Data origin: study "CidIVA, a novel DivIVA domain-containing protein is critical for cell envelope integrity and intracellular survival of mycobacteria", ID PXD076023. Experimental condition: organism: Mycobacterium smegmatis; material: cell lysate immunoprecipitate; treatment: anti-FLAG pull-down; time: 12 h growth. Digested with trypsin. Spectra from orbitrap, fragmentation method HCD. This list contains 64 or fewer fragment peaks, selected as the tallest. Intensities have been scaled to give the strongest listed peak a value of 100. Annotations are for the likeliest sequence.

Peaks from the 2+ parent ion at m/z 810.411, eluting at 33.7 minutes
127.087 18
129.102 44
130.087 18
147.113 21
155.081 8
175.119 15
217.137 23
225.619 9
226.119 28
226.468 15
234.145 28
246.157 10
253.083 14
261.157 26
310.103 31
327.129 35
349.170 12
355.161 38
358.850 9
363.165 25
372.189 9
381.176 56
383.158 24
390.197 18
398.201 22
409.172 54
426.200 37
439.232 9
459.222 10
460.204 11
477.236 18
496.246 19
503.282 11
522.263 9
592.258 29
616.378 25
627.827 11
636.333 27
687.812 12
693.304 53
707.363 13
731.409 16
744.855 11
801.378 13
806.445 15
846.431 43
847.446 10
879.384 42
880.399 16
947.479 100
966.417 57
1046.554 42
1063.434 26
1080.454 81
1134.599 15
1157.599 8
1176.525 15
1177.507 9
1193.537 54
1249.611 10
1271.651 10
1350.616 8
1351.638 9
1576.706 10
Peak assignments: 175.119 = y1+, 246.157 = y2+, 616.378 = y6+, 731.409 = y7+, 846.431 = y8+, 947.479 = y9+, 1046.554 = y10+, 1271.651 = y12+, 636.333 = y12++, 1157.599 = y11-NH3+, 627.827 = y12-NH3++
Leading candidate: SFGGPQVTN[+0.9840]DGVTIAR (90%)
Explained intensity: 20%; Stretches of unproven order: S1-G4, P5-Q6, G11-I14